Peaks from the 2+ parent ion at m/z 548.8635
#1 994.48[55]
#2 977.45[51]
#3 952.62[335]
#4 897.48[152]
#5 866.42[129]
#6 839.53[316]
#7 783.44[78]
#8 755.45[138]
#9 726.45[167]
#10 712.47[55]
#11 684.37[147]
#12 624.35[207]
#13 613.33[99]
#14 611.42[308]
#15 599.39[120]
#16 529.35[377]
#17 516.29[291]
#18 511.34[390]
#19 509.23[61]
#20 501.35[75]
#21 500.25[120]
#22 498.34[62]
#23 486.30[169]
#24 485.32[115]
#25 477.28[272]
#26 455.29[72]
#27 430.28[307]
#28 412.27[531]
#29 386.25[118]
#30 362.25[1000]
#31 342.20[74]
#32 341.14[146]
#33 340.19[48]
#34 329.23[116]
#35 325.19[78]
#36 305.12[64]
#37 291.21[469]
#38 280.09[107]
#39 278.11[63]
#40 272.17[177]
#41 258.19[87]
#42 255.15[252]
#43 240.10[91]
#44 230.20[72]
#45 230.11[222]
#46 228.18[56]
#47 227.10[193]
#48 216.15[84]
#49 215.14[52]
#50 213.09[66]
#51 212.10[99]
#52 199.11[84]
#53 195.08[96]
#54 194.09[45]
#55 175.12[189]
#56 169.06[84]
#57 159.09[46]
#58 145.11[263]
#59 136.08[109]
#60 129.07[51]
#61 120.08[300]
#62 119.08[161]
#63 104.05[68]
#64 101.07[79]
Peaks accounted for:
m/z 175.12: y1 +R
m/z 272.17: y2 +P
m/z 498.34: y4 +II
m/z 611.42: y5 +L
m/z 726.45: y6 +D
m/z 839.53: y7 +I
m/z 258.19: b1 +(itraq4)-I
m/z 486.30: b3 +ID
m/z 599.39: b4 +L
m/z 712.47: b5 +I
m/z 255.15: y2-17
m/z 230.20: a1
m/z 145.11: cleaved tag
First choice: (itraq4)-IIDLIIPR
Est. probability: 99%
Mods: an iTRAQ 4-plex tag on the N-terminus
Formula: C49[13C]3H93N12[15N]O12
Precursor error: -1.2 ppm
Matched intensity: 21%
Cleavages seen: 7 of 7
Source protein: Delta-1-pyrroline-5-carboxylate synthase (Aldh18a1, Q9Z110)
Precursor neutral mass: 1095.712 Da

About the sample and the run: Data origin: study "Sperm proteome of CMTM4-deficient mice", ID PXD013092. Sample source (organism): Mus musculus. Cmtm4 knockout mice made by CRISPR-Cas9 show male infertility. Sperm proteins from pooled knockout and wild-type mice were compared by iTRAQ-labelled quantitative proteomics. The sample: material: sperm; itraq mix: Cmtm4 knockout and wild type. Protein cleavage by trypsin. The mass spectrometer was Q Exactive.